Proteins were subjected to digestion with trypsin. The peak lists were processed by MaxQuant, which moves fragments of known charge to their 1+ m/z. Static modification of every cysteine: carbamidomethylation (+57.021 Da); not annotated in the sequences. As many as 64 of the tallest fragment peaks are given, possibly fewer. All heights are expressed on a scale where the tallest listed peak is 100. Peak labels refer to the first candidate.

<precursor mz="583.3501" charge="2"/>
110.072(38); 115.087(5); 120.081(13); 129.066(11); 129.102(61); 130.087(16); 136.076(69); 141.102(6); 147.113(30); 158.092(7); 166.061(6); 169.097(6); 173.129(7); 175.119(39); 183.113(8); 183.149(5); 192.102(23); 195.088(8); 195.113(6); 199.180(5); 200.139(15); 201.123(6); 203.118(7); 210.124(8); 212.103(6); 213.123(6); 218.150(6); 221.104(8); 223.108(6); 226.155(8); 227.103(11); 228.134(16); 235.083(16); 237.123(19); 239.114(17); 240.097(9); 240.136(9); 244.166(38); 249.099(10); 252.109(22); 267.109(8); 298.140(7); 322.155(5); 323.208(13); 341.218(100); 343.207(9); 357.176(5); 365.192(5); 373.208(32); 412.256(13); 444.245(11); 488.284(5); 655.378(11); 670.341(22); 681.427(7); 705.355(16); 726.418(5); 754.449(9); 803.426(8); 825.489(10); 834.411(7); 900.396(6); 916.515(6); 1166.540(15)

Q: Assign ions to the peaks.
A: y1-H2O at 129.102; y1-NH3 at 130.087; y1 at 147.113; y2-H2O at 226.155; b2-H2O at 240.136; y2 at 244.166; y3-H2O at 323.208; y3 at 341.218; int(EQV) at 357.176; y4 at 412.256; b6 at 655.378; y7 at 681.427; b7 at 754.449; b8 at 825.489

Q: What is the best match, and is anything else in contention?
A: KEQVVAVAPPK (prob. 99%)

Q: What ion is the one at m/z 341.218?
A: The peak at m/z 341.218 is y3: the last 3 residues (PPK), charge 1+.